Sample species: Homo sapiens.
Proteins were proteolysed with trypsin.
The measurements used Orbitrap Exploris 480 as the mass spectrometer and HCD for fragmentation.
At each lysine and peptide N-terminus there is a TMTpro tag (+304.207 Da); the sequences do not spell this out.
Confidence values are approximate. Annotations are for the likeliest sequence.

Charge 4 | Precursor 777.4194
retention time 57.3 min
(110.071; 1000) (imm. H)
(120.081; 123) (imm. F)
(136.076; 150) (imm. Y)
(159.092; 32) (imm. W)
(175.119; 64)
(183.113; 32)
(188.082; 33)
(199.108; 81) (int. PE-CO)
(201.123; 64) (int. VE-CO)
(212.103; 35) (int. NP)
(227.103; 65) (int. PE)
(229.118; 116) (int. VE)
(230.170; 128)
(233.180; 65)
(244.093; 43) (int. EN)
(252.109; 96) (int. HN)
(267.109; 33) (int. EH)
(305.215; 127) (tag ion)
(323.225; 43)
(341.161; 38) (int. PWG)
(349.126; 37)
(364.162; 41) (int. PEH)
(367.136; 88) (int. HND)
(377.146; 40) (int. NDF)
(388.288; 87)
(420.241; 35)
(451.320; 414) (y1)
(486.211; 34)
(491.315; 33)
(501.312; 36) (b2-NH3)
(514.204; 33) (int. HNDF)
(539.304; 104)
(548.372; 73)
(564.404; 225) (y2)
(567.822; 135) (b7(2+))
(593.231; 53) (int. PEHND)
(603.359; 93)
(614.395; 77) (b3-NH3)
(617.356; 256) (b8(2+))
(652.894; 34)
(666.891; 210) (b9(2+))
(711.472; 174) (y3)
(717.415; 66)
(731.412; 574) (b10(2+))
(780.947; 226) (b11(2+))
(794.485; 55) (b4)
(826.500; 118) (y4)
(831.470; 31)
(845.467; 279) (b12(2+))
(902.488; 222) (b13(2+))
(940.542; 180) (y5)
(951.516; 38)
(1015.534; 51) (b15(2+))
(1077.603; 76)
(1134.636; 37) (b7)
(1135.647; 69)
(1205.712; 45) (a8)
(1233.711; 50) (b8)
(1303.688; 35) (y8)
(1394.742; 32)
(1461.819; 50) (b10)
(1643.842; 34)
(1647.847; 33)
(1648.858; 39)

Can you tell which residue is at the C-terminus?
Lysine (K).

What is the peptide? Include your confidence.
GRLYPWGVVEVENPEHNDFLK, 99%

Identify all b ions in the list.
b4, b7, b8, b9, b10, b11, b12, b13 and b15.

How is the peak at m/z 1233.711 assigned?
m/z 1233.711: b8, the first 8 residues (GRLYPWGV), charge 1+.

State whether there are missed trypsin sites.
1 altogether: after R2.